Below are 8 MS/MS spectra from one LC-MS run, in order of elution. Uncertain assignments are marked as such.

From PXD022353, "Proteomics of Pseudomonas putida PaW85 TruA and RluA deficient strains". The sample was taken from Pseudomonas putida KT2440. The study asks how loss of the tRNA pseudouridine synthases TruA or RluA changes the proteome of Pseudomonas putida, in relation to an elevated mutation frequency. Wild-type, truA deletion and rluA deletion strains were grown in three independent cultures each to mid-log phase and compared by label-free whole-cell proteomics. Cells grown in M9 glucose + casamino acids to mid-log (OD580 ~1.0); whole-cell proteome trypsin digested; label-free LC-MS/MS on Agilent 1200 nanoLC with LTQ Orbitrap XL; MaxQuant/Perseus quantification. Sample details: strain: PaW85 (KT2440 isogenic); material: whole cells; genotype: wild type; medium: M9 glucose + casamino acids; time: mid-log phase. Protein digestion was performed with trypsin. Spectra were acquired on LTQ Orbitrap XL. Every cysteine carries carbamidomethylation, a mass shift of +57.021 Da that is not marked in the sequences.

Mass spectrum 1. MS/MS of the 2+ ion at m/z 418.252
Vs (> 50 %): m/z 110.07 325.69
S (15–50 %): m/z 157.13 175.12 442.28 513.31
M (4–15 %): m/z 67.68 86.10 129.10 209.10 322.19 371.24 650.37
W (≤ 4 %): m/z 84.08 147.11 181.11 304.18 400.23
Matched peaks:
y1	175.12
y3	371.24
y4	442.28
y5	513.31
y6	650.37
y6++	325.69
b3	322.19
b3-H2O	304.18
a2	157.13
internal HA-CO	181.11
internal HA	209.10
immonium L/I	86.10
immonium H	110.07
Peptide call: AIHAAPVR selected as M+1 99%
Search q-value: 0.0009 | From protein: Histidine ammonia-lyase (hutH, Q88CZ7)

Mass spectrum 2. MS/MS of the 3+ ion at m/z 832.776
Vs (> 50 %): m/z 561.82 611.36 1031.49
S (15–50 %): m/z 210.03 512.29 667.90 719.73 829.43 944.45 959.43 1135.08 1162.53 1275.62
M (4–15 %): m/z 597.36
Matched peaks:
y9	829.43
y10	944.45
y11	1031.49
y12	1162.53
y13	1275.62
y23++	1135.08
b10++	512.29
b11++	561.82
b12++	611.36
b13++	667.90
Peptide call: VKGQARPGTQVVIMSN[+0.9840]GGFGGLHGK 90%
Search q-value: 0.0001 | From protein: UDP-N-acetylmuramate--L-alanyl-gamma-D-glutamyl-meso-2,6-diaminoheptandioate ligase (mpl, Q88QE7)

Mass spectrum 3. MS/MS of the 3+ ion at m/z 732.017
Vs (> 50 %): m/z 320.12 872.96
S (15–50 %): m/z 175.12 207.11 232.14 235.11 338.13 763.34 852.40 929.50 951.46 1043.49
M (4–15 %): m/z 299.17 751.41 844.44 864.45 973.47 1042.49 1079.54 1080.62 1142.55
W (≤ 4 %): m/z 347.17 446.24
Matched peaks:
y1	175.12
y2	232.14
y3	347.17
y4	446.24
y7	763.34
y9	973.47
b2	235.11
a2	207.11
Peptide call: SFVAGSLQTTDNPLDMAVN[+0.9840]GR 90%
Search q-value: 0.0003 | From protein: Flagellar basal-body rod protein FlgG (flgG, Q88ER8)

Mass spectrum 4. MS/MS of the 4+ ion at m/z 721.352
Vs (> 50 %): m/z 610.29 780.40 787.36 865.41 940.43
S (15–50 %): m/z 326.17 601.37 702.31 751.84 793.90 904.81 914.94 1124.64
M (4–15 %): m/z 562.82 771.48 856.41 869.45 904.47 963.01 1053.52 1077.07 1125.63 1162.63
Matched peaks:
y6	610.29
y8	780.40
y9	940.43
y10	1053.52
b11++	702.31
b12++	751.84
b13++	787.36
b15++	865.41
b16++	914.94
b15-H2O++	856.41
Peptide call: EPFRHHSYFSDVAVGVICGLGASGYR selected as M+1 90%
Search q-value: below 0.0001 | From protein: 3-dehydroquinate dehydratase 1 (aroQ1, Q88QD4)

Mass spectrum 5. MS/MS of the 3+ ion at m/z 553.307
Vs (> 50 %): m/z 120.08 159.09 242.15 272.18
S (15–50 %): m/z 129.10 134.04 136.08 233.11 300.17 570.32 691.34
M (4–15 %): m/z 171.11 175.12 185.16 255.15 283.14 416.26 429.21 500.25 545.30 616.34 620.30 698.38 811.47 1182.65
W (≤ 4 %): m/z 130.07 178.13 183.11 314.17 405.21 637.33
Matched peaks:
y1	134.04
y2	233.11
b2	300.17
b3	429.21
b4	500.25
b11	1182.65
y11-NH3++	570.32
a2	272.18
internal LG	171.11
internal QL	242.15
internal LEA	314.17
immonium W	159.09
Peptide call: WLEALGALKEAQLVD selected as M+2 99%
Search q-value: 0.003 | From protein: Beta-hexosaminidase (nagZ, Q88KZ4)

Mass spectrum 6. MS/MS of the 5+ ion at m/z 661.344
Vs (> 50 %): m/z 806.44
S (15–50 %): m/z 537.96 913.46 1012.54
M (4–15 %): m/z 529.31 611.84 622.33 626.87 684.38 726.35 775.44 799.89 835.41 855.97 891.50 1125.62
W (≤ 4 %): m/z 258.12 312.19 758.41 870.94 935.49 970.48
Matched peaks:
y10++	626.87
y11++	684.38
y13++	806.44
y13+++	537.96
y14++	855.97
y15++	891.50
b7	775.44
b7-NH3	758.41
internal WA	258.12
Peptide call: AFLKDSIIEDSDWAVPFDQLNEALRRPR selected as M+1 60%

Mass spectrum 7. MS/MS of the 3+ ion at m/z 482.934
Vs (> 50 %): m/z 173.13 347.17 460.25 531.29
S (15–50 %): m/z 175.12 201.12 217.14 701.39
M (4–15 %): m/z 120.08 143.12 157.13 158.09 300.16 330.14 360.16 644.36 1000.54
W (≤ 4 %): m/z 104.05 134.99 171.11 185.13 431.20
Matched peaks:
y1	175.12
y3	347.17
y4	460.25
y5	531.29
y6	644.36
y7	701.39
y10	1000.54
b2	201.12
y1-NH3	158.09
y3-NH3	330.14
a2	173.13
internal LG-CO	143.12
internal AL-CO	157.13
internal LG	171.11
internal AL	185.13
internal LDA	300.16
internal MLD	360.16
internal MLDA	431.20
immonium M	104.05
Peptide call: SIMLDALGLALGDR selected as M+2 99%
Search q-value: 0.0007 | From protein: DNA repair protein RecN (recN, Q88DU0)

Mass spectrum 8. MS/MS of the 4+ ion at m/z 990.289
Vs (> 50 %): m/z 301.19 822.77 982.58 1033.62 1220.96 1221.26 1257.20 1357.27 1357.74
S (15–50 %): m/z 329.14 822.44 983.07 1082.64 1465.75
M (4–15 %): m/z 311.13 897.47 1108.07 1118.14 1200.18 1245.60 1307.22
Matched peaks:
y17++	982.58
y19++	1082.64
y20++	1118.14
y22++	1257.20
y24++	1357.27
b3	329.14
b3-H2O	311.13
Peptide call: EAQLTSLTGQTITVDYAVTPILHQGQTLLLLEVHPR selected as M+2 35%; alternatively EAQLTSLTGQ[+0.9840]TITVDYAVTPILHQGQTLLLLEVHPR selected as M+1 20%